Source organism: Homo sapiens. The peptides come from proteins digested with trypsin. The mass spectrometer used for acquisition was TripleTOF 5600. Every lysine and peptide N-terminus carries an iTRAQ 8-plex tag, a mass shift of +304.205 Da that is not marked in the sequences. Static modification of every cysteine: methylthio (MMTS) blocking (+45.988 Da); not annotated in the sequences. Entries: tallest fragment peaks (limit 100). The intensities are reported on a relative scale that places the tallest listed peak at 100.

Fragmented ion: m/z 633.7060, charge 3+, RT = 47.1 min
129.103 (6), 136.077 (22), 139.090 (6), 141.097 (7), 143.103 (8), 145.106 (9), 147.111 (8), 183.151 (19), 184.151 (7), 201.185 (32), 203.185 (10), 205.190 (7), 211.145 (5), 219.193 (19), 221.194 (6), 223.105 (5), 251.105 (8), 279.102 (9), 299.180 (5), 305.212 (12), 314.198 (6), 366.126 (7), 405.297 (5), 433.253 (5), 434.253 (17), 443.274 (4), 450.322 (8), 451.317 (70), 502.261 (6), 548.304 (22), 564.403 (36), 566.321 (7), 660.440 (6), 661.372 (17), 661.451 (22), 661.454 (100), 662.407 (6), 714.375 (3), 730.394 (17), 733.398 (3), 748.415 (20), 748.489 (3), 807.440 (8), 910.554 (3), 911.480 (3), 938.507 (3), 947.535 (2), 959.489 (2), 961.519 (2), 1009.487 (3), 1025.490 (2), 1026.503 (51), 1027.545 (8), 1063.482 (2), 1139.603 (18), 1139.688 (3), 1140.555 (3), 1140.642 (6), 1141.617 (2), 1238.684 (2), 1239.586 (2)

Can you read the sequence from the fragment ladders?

Precursor: m/z 633.7060; charge: 3+; neutral mass: 1898.096 Da.

From the C-terminus, the y series, with water plus one proton (19.018) as its origin:
y1 451.317: +432.299 = K(+304.21)
y2 564.403: +113.086 = L/I
y3 661.454: +97.051 = P
Gap from the last y ion to MH+: 1237.65 = residues not identified by this step

The b ladder begins at 1.007 (a proton) and is read from the N-terminus:
b1 434.253: +433.246 = E with the terminal +304.21
b2 548.304: +114.051 = N
b4 748.415: +200.111 = maybe L/I + S, or T + V; order not shown
b5 911.480: +163.065 = Y
b6 1026.503: +115.023 = D
b7 1139.603: +113.100 = L/I

Between the cleavages of b 1139.603 and y 661.454, by the precursor mass: 99.05 = V

Combined: EN<200.111>YDLVPLK. These steps give only the mass of each gap. L = Leu or Ile.

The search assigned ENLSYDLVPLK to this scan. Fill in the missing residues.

200.111 Da is LS, whose residues add up to 200.116.
Its calculated mass is 1898.097 Da, and the precursor gives 1898.096.

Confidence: secure
Peak annotations: 451.317 = y1; 564.403 = y2; 661.454 = y3; 434.253 = b1; 548.304 = b2; 748.415 = b4; 911.480 = b5; 1026.503 = b6; 1139.603 = b7; 730.394 = b4-H2O; 1009.487 = b6-NH3; 183.151 = int. PL-CO; 211.145 = int. PL; 251.105 = int. SY; 136.077 = imm(Y); 305.212 = intact tag